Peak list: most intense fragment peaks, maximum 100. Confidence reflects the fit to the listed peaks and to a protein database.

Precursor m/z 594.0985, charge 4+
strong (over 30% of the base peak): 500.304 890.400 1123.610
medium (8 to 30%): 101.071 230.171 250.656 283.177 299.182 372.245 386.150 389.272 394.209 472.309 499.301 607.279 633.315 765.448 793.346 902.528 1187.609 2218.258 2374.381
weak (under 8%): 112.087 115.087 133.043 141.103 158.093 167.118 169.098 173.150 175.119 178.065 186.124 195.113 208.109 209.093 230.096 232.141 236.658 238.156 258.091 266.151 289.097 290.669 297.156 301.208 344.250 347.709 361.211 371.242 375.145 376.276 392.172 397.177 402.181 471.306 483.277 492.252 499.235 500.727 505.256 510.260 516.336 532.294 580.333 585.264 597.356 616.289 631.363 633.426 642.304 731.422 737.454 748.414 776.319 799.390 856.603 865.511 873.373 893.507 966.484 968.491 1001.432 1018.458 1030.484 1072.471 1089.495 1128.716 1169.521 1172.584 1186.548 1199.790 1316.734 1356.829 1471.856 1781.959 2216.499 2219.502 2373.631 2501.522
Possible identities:
1) [+229.1629]-VAK[+229.1629]VSQGVEDGPDTK[+229.1629]R (good)
Modifications: a TMT 6/10/11-plex tag on the N-terminus, a TMT 6/10/11-plex tag on K3 and a TMT 6/10/11-plex tag on K15 | Chemical formula: C94[13C]12H180N25[15N]3O32 | Calculated monoisotopic mass: 2372.3632 Da | Error: +0.7 ppm | Explained intensity: 12% | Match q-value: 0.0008 | Protein match: SUMO-activating enzyme subunit 1 (SAE1, Q9UBE0) | Location: 181-196 | Protein's organism: Homo sapiens | Measured neutral mass: 2372.365 Da | Residues whose order the peaks leave open: V1-V4, S5-G7, V8-E9, G11-D13, T14-K15
Interpreted peaks:
  101.071 imm. Q
  112.087 imm. R-NH3
  158.093 y1-NH3
  175.119 y1
  230.171 intact tag
  633.426 y3
  731.422 y4-NH3
  856.603 b4
  902.528 y6
  1128.716 b7
  1356.829 b9
  1471.856 b10

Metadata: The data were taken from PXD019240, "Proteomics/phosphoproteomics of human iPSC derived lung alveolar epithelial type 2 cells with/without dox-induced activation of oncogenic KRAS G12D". Material from Homo sapiens was analysed. Sample details: strain: iPSC line with NKX2-1 GFP and SFTPC tdTomato reporters; material: iPSC-derived alveolar epithelial type 2 cells; genotype: doxycycline-inducible KRAS G12D in AAVS1; extract: whole proteome; tmt mix: doxycycline vs vehicle. Digestion was done with trypsin. MS used: Q Exactive HF-X. Multiply charged fragments may be listed at their singly charged m/z, since the data were charge-deconvoluted.